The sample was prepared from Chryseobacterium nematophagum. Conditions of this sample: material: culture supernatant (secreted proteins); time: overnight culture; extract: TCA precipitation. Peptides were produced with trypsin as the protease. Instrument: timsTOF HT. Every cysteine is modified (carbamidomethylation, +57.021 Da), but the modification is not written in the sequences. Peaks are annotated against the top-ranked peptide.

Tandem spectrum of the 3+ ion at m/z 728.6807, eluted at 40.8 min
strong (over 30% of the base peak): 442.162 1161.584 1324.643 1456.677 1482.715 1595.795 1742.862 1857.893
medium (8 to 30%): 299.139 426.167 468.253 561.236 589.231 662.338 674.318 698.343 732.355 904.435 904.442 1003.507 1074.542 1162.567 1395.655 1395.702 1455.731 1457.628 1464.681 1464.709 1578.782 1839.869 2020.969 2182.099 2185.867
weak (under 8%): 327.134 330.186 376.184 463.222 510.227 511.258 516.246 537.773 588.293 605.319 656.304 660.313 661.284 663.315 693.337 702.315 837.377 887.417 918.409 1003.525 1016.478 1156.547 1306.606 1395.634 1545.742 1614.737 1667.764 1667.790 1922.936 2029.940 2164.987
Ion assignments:
- 1482.715: y14
- 1857.893: y17
- 1595.795: y15
- 442.162: b3
- 1324.643: y12
- 1742.862: y16
- 1161.584: y11
- 299.139: a2
- 2020.969: y18
- 1003.507: y9
- 904.435: y8
- 662.338: y6
- 1578.782: y15-NH3
- 561.236: a4
- 698.343: y13++
- 589.231: b4
- 1839.869: y17-H2O
- 1074.542: y10
- 426.167: internal-YDF
- 674.318: a5
- 1464.709: y14-H2O
- 468.253: y4
- 376.184: internal-DFL
- 702.315: b5
- 887.417: y8-NH3
- 588.293: y5-NH3
- 605.319: y5
- 327.134: b2
- 537.773: y10++
- 463.222: internal-DFLS
Hits:
  YYDFLSAYSAVNQGHSHPK [firm, 99%]
Chemical formula: C100H138N26O30
Share of listed intensity explained: 69%
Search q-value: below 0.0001
Taxon: Chryseobacterium nematophagum
Order not shown by the fragments: N12-Q13, S16-K19